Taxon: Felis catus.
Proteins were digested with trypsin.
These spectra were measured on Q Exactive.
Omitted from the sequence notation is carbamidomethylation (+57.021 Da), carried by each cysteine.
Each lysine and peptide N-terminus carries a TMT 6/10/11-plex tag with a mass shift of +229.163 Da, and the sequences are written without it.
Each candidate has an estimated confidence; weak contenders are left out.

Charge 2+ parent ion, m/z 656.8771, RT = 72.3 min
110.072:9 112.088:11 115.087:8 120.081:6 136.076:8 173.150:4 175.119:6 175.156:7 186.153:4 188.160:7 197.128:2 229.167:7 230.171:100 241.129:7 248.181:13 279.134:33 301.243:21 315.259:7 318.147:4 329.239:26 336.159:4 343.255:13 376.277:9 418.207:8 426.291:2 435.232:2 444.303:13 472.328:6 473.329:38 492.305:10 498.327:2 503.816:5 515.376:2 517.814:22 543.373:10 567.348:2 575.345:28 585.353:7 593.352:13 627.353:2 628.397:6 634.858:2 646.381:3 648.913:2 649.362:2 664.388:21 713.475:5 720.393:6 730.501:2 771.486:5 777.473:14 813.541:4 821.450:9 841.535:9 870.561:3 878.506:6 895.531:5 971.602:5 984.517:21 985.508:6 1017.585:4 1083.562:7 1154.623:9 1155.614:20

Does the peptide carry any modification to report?
No, there is none to report.

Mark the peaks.
112.088 imm(R-NH3), 136.076 imm(Y), 230.171 whole tag, 279.134 y2, 301.243 a1, 318.147 int YTA-H2O, 329.239 b1, 336.159 int YTA, 418.207 y3-NH3, 435.232 y3, 492.305 b2, 517.814 b7++, 575.345 b3-H2O, 593.352 b3, 646.381 b4-H2O, 649.362 y5, 664.388 b4, 777.473 b5, 821.450 y7, 984.517 y8, 1017.585 b7-NH3

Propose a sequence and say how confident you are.
#1 VYTALTRPY, probability 99%